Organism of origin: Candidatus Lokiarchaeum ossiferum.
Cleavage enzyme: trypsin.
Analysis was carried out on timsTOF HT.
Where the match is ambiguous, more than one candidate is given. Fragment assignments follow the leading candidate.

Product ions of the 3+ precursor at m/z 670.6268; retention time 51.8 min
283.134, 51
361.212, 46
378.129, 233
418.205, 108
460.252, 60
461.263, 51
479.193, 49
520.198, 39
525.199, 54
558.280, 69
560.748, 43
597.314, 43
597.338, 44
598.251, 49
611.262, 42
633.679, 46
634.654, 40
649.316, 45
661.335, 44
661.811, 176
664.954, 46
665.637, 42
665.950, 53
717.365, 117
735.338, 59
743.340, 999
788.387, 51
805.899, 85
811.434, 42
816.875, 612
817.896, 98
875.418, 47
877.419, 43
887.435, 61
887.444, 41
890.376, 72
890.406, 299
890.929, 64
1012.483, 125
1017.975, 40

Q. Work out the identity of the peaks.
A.
m/z 418.205: y3 +NER
m/z 788.387: y7
m/z 875.418: y8 +S
m/z 1012.483: y9 +H
m/z 661.811: y11(2+) +FY
m/z 743.340: y12(2+) +Y
m/z 816.875: y13(2+) +F
m/z 890.406: y14(2+) +F
m/z 378.129: b3 +DDF
m/z 525.199: b4 +F
m/z 664.954: parent-NH3(3+)
m/z 611.262: internal YFYH

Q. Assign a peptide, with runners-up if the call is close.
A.
  DDFFYFYHSAGELNER (0.99)

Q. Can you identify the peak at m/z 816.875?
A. The peak at m/z 816.875 belongs to y13(2+), i.e. the last 13 residues (FYFYHSAGELNER), charge 2+.